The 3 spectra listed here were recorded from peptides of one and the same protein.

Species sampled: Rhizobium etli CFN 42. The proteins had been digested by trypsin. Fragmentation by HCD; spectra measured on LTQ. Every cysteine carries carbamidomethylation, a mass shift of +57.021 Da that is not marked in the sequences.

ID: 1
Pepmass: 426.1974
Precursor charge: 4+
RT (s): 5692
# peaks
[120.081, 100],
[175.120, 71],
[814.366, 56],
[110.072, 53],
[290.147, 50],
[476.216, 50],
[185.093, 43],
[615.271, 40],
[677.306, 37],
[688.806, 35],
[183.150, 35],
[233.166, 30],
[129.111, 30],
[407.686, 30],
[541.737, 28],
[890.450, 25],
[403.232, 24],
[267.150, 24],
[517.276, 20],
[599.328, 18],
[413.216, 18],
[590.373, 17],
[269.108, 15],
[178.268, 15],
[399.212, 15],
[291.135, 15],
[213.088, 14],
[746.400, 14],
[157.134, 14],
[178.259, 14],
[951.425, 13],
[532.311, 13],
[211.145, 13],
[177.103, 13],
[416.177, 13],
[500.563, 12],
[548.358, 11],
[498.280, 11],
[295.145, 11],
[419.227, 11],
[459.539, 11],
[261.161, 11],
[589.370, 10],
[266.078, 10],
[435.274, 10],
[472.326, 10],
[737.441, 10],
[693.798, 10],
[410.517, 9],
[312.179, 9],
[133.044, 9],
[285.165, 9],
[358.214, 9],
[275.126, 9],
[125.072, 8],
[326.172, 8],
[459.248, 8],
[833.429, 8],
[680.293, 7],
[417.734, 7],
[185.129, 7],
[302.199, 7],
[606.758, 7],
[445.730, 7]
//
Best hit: DPIFFMHHCNIDR
Conf.: near certain
Next best: none found
Peak identities: 110.072 imm. H, 120.081 imm. F, 133.044 imm. C(cam), 175.120 y1, 183.150 int(PI-CO), 185.093 a2, 211.145 int(PI), 213.088 b2, 233.166 int(IF-CO), 261.161 int(IF), 267.150 int(FF-CO), 269.108 int(MH), 275.126 int(HH), 290.147 y2, 295.145 int(FF), 326.172 b3, 358.214 int(PIF), 403.232 y3, 407.686 y6²⁺, 410.517 y9³⁺, 416.177 int(FMH), 459.539 y10³⁺, 476.216 y7²⁺, 517.276 y4, 541.737 y8²⁺, 606.758 y9-NH3²⁺, 615.271 y9²⁺, 677.306 y5, 680.293 y10-NH3²⁺, 688.806 y10²⁺, 814.366 y6, 951.425 y7
Looks chimeric with: LAGFGSFTVSHR [z=3] - 185.129 b2, 312.179 y2, 399.212 y3, 498.280 y4, 599.328 y5, 746.400 y6, 833.429 y7, 890.450 y8

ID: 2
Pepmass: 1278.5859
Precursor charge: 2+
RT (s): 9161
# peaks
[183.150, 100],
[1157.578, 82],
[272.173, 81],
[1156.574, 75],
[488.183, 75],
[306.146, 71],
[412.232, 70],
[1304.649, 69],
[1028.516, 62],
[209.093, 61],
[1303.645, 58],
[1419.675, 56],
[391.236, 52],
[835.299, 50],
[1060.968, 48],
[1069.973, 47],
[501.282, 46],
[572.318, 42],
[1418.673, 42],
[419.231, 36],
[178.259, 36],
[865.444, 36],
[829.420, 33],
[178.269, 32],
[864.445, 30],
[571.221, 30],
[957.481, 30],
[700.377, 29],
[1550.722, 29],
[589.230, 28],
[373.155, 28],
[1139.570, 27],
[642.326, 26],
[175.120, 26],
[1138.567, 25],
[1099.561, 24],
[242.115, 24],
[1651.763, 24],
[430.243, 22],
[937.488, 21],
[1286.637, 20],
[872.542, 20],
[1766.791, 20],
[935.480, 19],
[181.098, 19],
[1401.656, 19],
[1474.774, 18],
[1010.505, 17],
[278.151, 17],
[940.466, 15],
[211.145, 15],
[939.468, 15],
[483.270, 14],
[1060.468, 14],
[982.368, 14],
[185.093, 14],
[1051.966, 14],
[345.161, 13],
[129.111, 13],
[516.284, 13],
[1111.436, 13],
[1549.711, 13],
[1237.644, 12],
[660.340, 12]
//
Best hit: [-17.0265]-QPPLPSGMDTMDFGAAQEQAASAPR
Conf.: near certain
Next best: none found
Peak identities: 175.120 y1, 181.098 a2, 183.150 int(PL-CO), 185.093 int(PS), 209.093 b2, 211.145 int(PL), 242.115 int(PSG), 272.173 y2, 278.151 a3, 306.146 b3, 373.155 int(PSGM), 391.236 a4, 412.232 y4-H2O, 419.231 b4, 430.243 y4, 483.270 y5-H2O, 488.183 int(PSGMD), 501.282 y5, 516.284 b5, 572.318 y6, 589.230 int(PSGMDT), 642.326 b7-H2O, 660.340 b7, 700.377 y7, 829.420 y8, 939.468 y9-H2O, 940.466 y9-H2O M+1, 957.481 y9, 1010.505 y10-H2O, 1028.516 y10, 1060.468 y21-H2O²⁺, 1060.968 y21-NH3²⁺, 1099.561 y11, 1138.567 y12-H2O, 1139.570 y12-H2O M+1, 1156.574 y12, 1157.578 y12 M+1, 1303.645 y13, 1304.649 y13 M+1, 1401.656 y14-NH3, 1418.673 y14, 1419.675 y14 M+1, 1549.711 y15

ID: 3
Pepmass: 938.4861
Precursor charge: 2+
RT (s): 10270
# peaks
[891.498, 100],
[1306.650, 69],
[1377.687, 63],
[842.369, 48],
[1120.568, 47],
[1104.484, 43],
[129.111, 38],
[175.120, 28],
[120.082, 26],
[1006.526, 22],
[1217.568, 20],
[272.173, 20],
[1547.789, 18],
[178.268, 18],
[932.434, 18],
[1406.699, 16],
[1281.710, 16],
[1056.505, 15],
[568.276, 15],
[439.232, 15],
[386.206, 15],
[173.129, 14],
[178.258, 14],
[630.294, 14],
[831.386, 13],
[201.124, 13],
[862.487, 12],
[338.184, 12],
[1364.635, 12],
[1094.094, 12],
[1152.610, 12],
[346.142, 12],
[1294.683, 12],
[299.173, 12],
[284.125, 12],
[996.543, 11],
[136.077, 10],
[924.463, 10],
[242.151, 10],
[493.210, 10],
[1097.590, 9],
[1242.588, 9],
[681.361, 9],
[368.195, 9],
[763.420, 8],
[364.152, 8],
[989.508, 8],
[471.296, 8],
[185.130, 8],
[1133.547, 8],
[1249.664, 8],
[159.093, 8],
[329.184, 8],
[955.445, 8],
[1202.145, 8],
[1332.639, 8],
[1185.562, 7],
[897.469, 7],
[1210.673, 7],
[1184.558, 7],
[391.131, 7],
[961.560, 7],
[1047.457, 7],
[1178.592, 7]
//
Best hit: SLQGLAWNDPIIETYR
Conf.: near certain
Next best: none found
Peak identities: 136.077 imm. Y, 159.093 imm. W, 173.129 a2, 175.120 y1, 185.130 int(LA), 201.124 b2, 242.151 int(LQ), 299.173 int(LQG), 329.184 b3, 338.184 y2, 368.195 b4-H2O, 386.206 b4, 439.232 y3, 568.276 y4, 681.361 y5, 891.498 y7, 989.508 y8-NH3, 1006.526 y8, 1120.568 y9, 1178.592 b11-NH3, 1306.650 y10, 1377.687 y11, 1547.789 y13
Looks chimeric with: LGGDVVVGAEVPADVTFQTIPDYEYR [z=3] - 630.294 y4, 842.369 y6, 897.469 b10, 996.543 b11, 1056.505 y8, 1184.558 y9

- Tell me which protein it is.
  Monophenol monooxygenase protein (RHE_PD00076, Q8KIL0).

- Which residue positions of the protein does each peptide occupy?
  SLQGLAWNDPIIETYR (147-162), DPIFFMHHCNIDR (341-353), QPPLPSGMDTMDFGAAQEQAASAPR (476-500).

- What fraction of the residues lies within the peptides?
  Sequence coverage is 9% (54 of 609 residues).